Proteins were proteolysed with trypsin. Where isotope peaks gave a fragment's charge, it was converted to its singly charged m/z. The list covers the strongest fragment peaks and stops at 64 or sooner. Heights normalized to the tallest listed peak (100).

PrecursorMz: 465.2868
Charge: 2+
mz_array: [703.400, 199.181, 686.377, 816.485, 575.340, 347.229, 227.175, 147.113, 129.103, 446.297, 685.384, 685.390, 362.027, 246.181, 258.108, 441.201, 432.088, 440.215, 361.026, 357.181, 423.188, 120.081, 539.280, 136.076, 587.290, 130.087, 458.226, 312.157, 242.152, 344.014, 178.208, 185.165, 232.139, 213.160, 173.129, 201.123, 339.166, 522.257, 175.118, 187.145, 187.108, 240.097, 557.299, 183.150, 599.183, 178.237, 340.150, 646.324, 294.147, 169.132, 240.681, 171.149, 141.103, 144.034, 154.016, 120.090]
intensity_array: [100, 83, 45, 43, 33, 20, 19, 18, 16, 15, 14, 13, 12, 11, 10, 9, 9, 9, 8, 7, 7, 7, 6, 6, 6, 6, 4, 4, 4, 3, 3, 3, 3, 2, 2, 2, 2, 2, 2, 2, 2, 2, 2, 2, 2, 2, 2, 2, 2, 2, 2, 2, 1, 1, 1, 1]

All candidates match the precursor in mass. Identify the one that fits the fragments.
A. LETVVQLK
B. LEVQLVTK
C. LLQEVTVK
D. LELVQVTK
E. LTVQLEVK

C, peptide LLQEVTVK. In terms of matched b and y ions, the counts are 2 for A, 3 for B, 8 for C, 3 for D and 3 for E.

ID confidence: almost certain, 99%
Fragment matches: 703.400 -> y6, 199.181 -> a2, 686.377 -> y6-NH3, 816.485 -> y7, 575.340 -> y5, 347.229 -> y3, 227.175 -> b2, 147.113 -> y1, 129.103 -> y1-H2O, 446.297 -> y4, 685.390 -> y6-H2O, 246.181 -> y2, 258.108 -> internal QE, 130.087 -> y1-NH3, 458.226 -> internal QEVT, 242.152 -> internal LQ, 173.129 -> internal VT-CO, 201.123 -> internal VT, 240.097 -> internal QE-H2O